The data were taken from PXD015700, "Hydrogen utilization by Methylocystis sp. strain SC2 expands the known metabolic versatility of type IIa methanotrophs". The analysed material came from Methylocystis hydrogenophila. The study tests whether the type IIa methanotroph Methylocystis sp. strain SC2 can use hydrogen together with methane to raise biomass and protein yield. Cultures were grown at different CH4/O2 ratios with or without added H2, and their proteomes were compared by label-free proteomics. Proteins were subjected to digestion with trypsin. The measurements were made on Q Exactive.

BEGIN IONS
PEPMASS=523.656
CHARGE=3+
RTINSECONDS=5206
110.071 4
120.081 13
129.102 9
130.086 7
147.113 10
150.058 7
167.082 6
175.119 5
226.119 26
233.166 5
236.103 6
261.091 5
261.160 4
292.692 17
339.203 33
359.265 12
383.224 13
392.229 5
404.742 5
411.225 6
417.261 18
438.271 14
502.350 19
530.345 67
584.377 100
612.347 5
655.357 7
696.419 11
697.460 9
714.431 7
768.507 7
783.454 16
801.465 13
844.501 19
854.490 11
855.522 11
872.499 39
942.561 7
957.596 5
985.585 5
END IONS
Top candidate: RLFLPSSAIPQLVK (confidence 0.99)
Theoretical neutral mass: 1567.9450 Da
Cleavages seen: 9 of 13
Precursor neutral mass: 1567.946 Da
Interpreted peaks: 120.081 is imm. F; 129.102 is y1-H2O; 130.086 is y1-NH3; 147.113 is y1; 226.119 is internal PQ; 233.166 is internal LF-CO; 261.160 is internal LF; 292.692 is y5++; 339.203 is internal IPQ; 359.265 is y3; 392.229 is b7-H2O++; 417.261 is b3; 438.271 is internal PQLV; 502.350 is a4; 530.345 is b4; 584.377 is y5; 696.419 is b6-H2O; 697.460 is y6; 714.431 is b6; 783.454 is b7-H2O; 801.465 is b7; 844.501 is a8; 854.490 is b8-H2O; 855.522 is y8; 872.499 is b8; 942.561 is y9; 985.585 is b9